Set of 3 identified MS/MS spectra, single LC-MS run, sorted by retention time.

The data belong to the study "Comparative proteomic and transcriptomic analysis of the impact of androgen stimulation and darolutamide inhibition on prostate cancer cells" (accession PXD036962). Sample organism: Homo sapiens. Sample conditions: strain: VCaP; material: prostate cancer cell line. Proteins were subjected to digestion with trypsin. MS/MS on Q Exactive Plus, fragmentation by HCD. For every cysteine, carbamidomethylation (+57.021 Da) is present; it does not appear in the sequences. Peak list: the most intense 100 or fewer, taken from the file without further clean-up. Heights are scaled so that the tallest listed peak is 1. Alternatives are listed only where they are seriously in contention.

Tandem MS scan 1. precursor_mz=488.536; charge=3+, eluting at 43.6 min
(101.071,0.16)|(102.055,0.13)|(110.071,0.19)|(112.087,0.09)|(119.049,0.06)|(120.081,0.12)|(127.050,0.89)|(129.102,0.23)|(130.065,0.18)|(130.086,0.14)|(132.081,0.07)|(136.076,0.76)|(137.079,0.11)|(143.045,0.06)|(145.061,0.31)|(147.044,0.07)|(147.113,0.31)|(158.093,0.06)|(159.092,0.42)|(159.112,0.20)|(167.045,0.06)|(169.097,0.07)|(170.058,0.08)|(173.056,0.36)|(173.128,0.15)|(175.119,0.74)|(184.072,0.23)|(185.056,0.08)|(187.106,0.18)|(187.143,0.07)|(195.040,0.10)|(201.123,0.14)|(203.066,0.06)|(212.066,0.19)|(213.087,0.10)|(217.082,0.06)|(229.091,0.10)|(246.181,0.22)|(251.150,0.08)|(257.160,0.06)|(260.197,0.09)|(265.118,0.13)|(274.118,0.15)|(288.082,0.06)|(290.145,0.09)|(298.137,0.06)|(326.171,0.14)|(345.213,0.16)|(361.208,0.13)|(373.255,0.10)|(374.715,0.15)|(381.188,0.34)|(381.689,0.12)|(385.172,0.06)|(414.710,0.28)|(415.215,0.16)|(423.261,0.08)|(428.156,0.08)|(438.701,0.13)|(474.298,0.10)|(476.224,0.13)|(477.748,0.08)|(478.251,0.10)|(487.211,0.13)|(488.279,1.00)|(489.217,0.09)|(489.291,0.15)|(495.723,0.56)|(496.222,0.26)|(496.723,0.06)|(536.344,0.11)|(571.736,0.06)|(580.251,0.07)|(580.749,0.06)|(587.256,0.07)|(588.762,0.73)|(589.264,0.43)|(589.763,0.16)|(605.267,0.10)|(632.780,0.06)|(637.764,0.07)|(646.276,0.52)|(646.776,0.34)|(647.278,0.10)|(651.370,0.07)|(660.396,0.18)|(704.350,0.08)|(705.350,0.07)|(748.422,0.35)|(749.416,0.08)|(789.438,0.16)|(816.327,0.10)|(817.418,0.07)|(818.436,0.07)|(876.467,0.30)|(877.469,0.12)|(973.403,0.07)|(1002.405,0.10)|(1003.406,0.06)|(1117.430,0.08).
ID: GDDWNDREWDR
Match confidence: 99%
Share of listed intensity explained: 37%
Bonds covered: 9 of 10
Source protein: Serrate RNA effector molecule homolog (SRRT, Q9BXP5)
Ion assignments: 102.055 imm E | 112.087 imm R-NH3 | 145.061 a2+ | 158.093 y1-NH3+ | 159.092 imm W | 173.056 b2+ | 175.119 y1+ | 288.082 b3+ | 290.145 y2+ | 381.188 y5++ | 381.689 y5++ isotope | 438.701 y6++ | 476.224 y3+ | 495.723 y7++ | 496.222 y7++ isotope | 496.723 y7++ 2nd isotope | 580.251 y8-NH3++ | 580.749 y8-NH3++ isotope | 587.256 y4-H2O+ | 588.762 y8++ | 589.264 y8++ isotope | 589.763 y8++ 2nd isotope | 605.267 y4+ | 637.764 y9-NH3++ | 646.276 y9++ | 646.776 y9++ isotope | 647.278 y9++ 2nd isotope | 973.403 y7-NH3+

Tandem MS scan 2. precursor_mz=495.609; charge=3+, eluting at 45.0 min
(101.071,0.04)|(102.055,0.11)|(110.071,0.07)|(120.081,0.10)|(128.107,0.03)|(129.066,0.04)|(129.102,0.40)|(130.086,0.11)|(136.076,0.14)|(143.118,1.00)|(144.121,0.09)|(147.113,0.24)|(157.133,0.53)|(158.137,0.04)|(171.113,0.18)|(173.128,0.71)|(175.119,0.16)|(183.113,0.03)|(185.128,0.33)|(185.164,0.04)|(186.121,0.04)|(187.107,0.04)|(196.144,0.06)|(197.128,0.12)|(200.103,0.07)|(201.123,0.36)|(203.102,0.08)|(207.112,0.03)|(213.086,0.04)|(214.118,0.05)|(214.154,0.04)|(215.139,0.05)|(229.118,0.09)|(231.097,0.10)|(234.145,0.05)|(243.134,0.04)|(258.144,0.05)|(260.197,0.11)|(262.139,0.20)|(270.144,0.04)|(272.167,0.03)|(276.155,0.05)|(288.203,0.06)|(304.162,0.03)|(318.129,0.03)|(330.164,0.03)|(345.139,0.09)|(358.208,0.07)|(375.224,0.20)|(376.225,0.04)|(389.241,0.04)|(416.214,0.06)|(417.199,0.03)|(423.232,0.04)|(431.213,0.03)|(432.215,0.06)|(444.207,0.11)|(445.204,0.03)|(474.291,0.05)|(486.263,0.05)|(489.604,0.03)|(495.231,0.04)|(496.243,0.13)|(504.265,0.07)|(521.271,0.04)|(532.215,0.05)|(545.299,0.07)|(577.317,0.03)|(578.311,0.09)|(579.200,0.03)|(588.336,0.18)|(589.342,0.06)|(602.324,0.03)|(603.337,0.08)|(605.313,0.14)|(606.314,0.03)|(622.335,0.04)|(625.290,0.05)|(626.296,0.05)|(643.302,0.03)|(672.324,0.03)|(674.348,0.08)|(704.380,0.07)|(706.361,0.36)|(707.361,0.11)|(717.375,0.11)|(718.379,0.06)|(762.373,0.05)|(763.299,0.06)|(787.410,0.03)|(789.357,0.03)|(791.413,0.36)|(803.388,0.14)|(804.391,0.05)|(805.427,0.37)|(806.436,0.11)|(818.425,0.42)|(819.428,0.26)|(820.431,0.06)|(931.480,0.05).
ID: QIAQLKEELQER
Match confidence: 90%
Share of listed intensity explained: 9%
Bonds covered: 8 of 11
Source protein: Chondroitin sulfate N-acetylgalactosaminyltransferase 1 (CSGALNACT1, Q8TDX6)
Ion assignments: 101.071 a1+ | 102.055 imm E | 175.119 y1+ | 214.154 a2+ | 304.162 y2+ | 423.232 b4-H2O+ | 432.215 y3+ | 489.604 precursor-H2O+++ | 545.299 y4+ | 578.311 y9-NH3++ | 622.335 y10++ | 674.348 y5+ | 803.388 y6+ | 804.391 y6+ isotope | 931.480 y7+

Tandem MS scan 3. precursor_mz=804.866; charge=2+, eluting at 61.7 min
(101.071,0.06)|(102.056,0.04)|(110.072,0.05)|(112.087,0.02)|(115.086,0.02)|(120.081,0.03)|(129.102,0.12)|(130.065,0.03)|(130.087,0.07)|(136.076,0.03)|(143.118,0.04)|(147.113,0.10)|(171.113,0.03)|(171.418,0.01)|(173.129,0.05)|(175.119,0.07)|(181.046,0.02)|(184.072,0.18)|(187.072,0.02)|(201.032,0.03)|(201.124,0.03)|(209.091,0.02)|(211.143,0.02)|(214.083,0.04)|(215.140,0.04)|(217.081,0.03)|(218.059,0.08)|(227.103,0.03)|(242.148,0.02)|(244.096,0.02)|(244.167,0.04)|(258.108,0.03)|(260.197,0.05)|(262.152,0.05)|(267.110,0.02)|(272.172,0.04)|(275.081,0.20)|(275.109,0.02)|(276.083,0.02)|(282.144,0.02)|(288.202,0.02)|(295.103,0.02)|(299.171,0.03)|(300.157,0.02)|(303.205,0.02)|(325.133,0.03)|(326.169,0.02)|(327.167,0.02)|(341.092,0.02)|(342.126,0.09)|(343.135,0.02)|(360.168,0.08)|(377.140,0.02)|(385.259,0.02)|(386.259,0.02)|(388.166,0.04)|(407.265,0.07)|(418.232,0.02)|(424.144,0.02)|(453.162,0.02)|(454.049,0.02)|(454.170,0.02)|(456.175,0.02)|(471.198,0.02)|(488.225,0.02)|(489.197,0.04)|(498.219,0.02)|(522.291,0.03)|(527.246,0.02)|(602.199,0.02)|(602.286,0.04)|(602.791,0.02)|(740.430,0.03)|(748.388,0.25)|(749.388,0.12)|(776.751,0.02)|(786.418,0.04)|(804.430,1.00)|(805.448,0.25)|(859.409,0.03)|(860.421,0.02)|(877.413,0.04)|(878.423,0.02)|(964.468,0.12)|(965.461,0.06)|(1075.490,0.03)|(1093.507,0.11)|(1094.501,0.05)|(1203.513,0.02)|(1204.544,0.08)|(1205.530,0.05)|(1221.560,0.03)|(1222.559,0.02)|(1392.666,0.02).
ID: GCGLQESEPEDFLK
Match confidence: 99%
Share of listed intensity explained: 38%
Bonds covered: 10 of 13
Source protein: Cyclic AMP-responsive element-binding protein 3-like protein 4 (CREB3L4, Q8TEY5)
Ion assignments: 101.071 imm Q | 102.056 imm E | 120.081 imm F | 129.102 y1-H2O+ | 130.087 y1-NH3+ | 147.113 y1+ | 218.059 b2+ | 260.197 y2+ | 275.081 b3+ | 276.083 b3+ isotope | 299.171 internal GLQ | 360.168 a4+ | 388.166 b4+ | 407.265 y3+ | 489.197 internal PEDF | 498.219 b5-H2O+ | 522.291 y4+ | 602.286 y10-H2O++ | 602.791 y10-H2O++ isotope | 748.388 y6+ | 749.388 y6+ isotope | 964.468 y8+ | 1075.490 y9-H2O+ | 1093.507 y9+ | 1094.501 y9+ isotope | 1204.544 y10-NH3+ | 1221.560 y10+ | 1222.559 y10+ isotope